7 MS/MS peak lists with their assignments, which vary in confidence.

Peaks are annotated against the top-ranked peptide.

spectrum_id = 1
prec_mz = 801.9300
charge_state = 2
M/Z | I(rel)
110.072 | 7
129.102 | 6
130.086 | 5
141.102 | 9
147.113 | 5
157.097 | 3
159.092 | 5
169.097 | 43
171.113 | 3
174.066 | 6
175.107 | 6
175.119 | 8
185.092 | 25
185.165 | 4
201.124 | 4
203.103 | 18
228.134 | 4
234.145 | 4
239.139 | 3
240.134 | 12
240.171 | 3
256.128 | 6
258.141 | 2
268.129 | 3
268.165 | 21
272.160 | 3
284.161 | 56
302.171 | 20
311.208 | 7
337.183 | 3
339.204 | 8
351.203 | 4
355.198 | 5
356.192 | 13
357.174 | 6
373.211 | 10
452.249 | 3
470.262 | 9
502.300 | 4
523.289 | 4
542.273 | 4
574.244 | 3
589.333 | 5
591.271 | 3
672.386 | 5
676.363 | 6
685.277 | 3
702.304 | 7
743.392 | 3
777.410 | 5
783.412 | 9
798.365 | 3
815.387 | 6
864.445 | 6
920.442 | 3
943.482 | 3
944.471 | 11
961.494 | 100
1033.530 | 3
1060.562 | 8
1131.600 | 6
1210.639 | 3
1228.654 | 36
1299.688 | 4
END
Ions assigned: {"147.11": "y1 +K", "502.30": "y4 +NQL", "589.33": "y5 +S", "676.36": "y6 +S", "777.41": "y7 +T", "864.45": "y8 +S", "961.49": "y9 +P", "1060.56": "y10 +V", "1131.60": "y11 +A", "1228.65": "y12 +P", "1299.69": "y13 +A", "203.10": "b2 +TT", "302.17": "b3 +V", "373.21": "b4 +A", "470.26": "b5 +P", "129.10": "y1-H2O", "130.09": "y1-NH3", "943.48": "y9-H2O", "944.47": "y9-NH3", "1210.64": "y12-H2O", "185.09": "b2-H2O", "284.16": "b3-H2O", "355.20": "b4-H2O", "452.25": "b5-H2O", "523.29": "b6-H2O", "175.11": "a2", "141.10": "internal-AP-CO", "169.10": "internal-AP", "171.11": "internal-VA", "201.12": "internal-TV", "240.13": "internal-APA", "268.17": "internal-VAP", "272.16": "internal-TVA", "339.20": "internal-VAPA", "356.19": "internal-NQL", "574.24": "internal-PSTSSN"}
ID: TTVAPAVPSTSSNQLK selected as M+2 (confidence 0.99)
PTMs: none; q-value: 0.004

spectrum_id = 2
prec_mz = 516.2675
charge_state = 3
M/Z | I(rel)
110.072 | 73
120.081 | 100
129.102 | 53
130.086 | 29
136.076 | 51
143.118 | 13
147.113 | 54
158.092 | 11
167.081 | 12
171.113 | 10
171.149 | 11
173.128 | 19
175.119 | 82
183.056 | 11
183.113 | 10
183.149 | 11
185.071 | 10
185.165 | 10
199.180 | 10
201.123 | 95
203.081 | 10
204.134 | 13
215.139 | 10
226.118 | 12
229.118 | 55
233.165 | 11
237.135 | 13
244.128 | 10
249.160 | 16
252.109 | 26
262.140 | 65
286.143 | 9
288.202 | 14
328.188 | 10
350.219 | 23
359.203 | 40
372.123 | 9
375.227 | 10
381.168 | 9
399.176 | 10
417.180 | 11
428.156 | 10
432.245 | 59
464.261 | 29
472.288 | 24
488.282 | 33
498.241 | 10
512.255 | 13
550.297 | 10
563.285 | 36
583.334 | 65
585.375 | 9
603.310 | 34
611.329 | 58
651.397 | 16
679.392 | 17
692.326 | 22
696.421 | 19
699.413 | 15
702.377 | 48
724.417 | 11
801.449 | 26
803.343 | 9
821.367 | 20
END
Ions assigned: {"147.11": "y1 +K", "262.14": "y2 +D", "375.23": "y3 +L", "432.25": "y4 +G", "563.29": "y5 +M", "692.33": "y6 +E", "821.37": "y7 +E", "350.22": "b3 +IVH", "464.26": "b4 +N", "611.33": "b5 +F", "724.42": "b6 +L", "129.10": "y1-H2O", "130.09": "y1-NH3", "244.13": "y2-H2O", "185.17": "a2", "583.33": "a5", "696.42": "a6", "399.18": "internal-HNF", "417.18": "internal-MGLD", "110.07": "imm(H)", "120.08": "imm(F)"}
ID: IVHNFLEEMGLDK selected as M+2 (confidence 0.99)
PTMs: none; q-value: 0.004

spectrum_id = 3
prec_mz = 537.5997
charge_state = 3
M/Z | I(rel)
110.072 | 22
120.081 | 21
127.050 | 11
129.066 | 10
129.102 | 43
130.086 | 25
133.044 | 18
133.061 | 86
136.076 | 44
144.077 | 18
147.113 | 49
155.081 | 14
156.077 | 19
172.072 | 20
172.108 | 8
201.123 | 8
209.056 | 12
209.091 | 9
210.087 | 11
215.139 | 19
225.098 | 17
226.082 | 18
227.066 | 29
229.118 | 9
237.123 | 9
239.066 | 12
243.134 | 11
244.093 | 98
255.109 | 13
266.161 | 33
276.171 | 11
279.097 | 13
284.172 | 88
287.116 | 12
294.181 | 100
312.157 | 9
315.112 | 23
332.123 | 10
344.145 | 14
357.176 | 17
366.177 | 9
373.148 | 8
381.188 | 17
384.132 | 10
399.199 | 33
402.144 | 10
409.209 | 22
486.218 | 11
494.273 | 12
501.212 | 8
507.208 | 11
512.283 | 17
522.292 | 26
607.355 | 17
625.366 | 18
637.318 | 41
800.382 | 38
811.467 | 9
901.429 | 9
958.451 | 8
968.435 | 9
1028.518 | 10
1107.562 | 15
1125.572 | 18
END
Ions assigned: {"147.11": "y1 +K", "284.17": "y2 +H", "399.20": "y3 +N(deam)", "512.28": "y4 +L", "625.37": "y5 +L", "811.47": "y7 +SV", "1028.52": "y9 +GC(cam)", "1125.57": "y10 +P", "244.09": "b2 +DQ", "357.18": "b3 +L", "486.22": "b4 +E", "129.10": "y1-H2O", "130.09": "y1-NH3", "266.16": "y2-H2O", "381.19": "y3-H2O", "494.27": "y4-H2O", "1107.56": "y10-H2O", "226.08": "b2-H2O", "227.07": "b2-NH3", "315.11": "internal-PGC(cam)", "366.18": "internal-LN(deam)H", "402.14": "internal-PGC(cam)S", "501.21": "internal-PGC(cam)SV", "110.07": "imm(H)", "133.04": "imm(C(cam))"}
ID: DQLEPGC(cam)SVLLN(deam)HK (confidence 0.99)
PTMs: carbamidomethylation on C7 and deamidation on N12; Precursor error: +0.2 ppm; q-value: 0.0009

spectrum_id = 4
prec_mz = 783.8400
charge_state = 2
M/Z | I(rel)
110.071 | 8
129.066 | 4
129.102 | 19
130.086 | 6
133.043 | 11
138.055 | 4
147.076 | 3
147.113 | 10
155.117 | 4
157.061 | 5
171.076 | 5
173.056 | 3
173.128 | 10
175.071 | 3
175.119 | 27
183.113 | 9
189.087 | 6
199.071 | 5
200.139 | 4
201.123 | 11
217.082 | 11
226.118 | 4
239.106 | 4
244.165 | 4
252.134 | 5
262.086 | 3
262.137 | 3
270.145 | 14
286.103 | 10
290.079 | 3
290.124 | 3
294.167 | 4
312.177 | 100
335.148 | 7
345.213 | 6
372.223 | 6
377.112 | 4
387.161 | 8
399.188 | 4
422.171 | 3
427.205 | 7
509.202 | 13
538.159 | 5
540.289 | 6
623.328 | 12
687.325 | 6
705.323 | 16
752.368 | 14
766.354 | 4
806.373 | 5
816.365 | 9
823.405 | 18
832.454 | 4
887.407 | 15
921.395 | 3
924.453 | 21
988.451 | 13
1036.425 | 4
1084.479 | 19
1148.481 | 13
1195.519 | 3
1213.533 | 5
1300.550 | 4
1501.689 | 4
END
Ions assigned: {"175.12": "y1 +R", "312.18": "y2 +H", "427.21": "y3 +D", "540.29": "y4 +I", "687.33": "y5 +M(ox)", "816.37": "y6 +E", "887.41": "y7 +A", "988.45": "y8 +T", "1148.48": "y9 +C(cam)", "201.12": "b2 +LS", "294.17": "y2-H2O", "623.33": "y5-CH4SO", "752.37": "y6-CH4SO", "823.41": "y7-CH4SO", "924.45": "y8-CH4SO", "1084.48": "y9-CH4SO", "1213.53": "y10-CH4SO", "1300.55": "y11-CH4SO", "183.11": "b2-H2O", "270.15": "b3-H2O", "399.19": "b4-H2O", "173.13": "a2", "147.08": "internal-SS-CO", "157.06": "internal-SS-H2O", "175.07": "internal-SS", "189.09": "internal-SE-CO", "199.07": "internal-SE-H2O", "217.08": "internal-SE", "262.09": "internal-C(cam)T", "290.08": "internal-EC(cam)", "377.11": "internal-SEC(cam)", "110.07": "imm(H)", "133.04": "imm(C(cam))"}
ID: LSSEC(cam)TAEM(ox)IDHR selected as M+2 (confidence 0.99)
PTMs: carbamidomethylation on C5 and oxidation on M9; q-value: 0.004

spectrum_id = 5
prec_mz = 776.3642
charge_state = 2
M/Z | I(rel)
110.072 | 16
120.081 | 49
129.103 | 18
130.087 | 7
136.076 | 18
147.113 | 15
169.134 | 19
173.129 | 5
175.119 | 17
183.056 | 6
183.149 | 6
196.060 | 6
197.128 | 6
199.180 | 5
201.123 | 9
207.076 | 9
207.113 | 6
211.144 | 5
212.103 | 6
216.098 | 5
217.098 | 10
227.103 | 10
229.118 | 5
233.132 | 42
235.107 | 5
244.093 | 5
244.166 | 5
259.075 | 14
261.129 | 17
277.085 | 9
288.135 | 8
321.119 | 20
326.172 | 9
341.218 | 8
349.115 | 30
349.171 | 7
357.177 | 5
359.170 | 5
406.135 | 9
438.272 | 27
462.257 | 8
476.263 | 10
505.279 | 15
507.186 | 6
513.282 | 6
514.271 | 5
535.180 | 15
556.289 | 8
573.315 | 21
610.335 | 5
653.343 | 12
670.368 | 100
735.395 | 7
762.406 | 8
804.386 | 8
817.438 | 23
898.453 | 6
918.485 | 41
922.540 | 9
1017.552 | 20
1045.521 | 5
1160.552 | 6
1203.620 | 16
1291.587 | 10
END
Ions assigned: {"147.11": "y1 +K", "349.17": "y3 +SD", "462.26": "y4 +L", "735.40": "y7 +SSV", "898.45": "y8 +Y", "1045.52": "y9 +F", "1160.55": "y10 +D", "1291.59": "y11 +M", "261.13": "b2 +M(ox)I", "129.10": "y1-H2O", "130.09": "y1-NH3", "197.13": "b2-CH4SO", "233.13": "a2", "120.08": "imm(F)", "136.08": "imm(Y)"}
ID: M(ox)IMDFYSSVLSDK (confidence 0.90)
PTMs: oxidation on M1; Precursor error: +9.1 ppm; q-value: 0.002

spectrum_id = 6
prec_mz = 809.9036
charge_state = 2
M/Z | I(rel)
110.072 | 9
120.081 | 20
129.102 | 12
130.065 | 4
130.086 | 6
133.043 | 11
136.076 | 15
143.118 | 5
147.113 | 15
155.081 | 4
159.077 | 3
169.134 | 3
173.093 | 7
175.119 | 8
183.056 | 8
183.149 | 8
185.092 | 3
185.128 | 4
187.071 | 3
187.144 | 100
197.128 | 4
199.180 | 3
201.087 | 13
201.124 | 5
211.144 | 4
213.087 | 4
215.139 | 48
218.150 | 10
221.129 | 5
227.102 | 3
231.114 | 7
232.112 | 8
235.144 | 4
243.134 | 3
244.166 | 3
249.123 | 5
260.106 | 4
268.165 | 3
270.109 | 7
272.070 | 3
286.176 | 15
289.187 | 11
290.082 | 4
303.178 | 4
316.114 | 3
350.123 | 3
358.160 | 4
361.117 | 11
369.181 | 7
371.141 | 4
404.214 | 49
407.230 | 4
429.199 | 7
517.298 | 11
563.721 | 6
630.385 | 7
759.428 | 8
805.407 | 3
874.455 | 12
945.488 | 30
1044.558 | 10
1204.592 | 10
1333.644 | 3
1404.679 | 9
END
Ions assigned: {"147.11": "y1 +K", "218.15": "y2 +A", "289.19": "y3 +A", "404.21": "y4 +N(deam)", "517.30": "y5 +I", "630.39": "y6 +L", "759.43": "y7 +E", "874.46": "y8 +D", "945.49": "y9 +A", "1044.56": "y10 +V", "1204.59": "y11 +C(cam)", "1404.68": "y13 +AE", "215.14": "b2 +TI", "286.18": "b3 +A", "129.10": "y1-H2O", "130.09": "y1-NH3", "201.12": "y2-NH3", "197.13": "b2-H2O", "268.17": "b3-H2O", "187.14": "a2", "159.08": "internal-AD-CO", "173.09": "internal-AE-CO", "185.13": "internal-IA", "187.07": "internal-AD", "201.09": "internal-AE", "232.11": "internal-C(cam)V-CO", "243.13": "internal-EL", "260.11": "internal-C(cam)V", "272.07": "internal-EC(cam)-H2O", "290.08": "internal-EC(cam)", "316.11": "internal-ADE", "358.16": "internal-DEL", "361.12": "internal-AEC(cam)", "429.20": "internal-ADEL", "133.04": "imm(C(cam))"}
ID: TIAEC(cam)VADELIN(deam)AAK (confidence 0.99)
PTMs: carbamidomethylation on C5 and deamidation on N12; Precursor error: +0.4 ppm; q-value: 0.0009

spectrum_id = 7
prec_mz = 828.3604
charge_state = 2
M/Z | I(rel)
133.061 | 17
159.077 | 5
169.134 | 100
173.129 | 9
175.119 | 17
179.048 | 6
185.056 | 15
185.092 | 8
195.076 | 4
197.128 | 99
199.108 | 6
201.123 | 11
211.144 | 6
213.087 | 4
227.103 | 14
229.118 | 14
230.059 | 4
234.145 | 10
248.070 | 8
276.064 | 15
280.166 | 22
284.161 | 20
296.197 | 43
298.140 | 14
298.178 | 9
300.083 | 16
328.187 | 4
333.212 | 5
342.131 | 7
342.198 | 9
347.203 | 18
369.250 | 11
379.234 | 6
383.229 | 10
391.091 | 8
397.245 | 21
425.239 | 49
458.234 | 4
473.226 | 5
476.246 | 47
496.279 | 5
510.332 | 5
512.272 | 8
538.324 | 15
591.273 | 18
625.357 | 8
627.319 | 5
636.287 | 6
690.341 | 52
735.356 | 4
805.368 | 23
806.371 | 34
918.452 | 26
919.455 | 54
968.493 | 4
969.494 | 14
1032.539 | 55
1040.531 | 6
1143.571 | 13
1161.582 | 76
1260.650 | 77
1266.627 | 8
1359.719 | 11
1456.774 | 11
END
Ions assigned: {"234.15": "y2 +SK", "333.21": "y3 +V", "496.28": "y4 +Y", "627.32": "y5 +M", "968.49": "y8 +PLM", "276.06": "b2 +N(deam)C(cam)", "391.09": "b3 +D", "248.07": "a2"}
ID: N(deam)C(cam)DPEAPLMMYVSK (confidence 0.75)

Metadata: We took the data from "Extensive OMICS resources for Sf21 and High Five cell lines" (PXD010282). Species listed for the study: Spodoptera frugiperda and Trichoplusia ni. Proteolysis: trypsin. Multiply charged fragments may be listed at their singly charged m/z, since the data were charge-deconvoluted.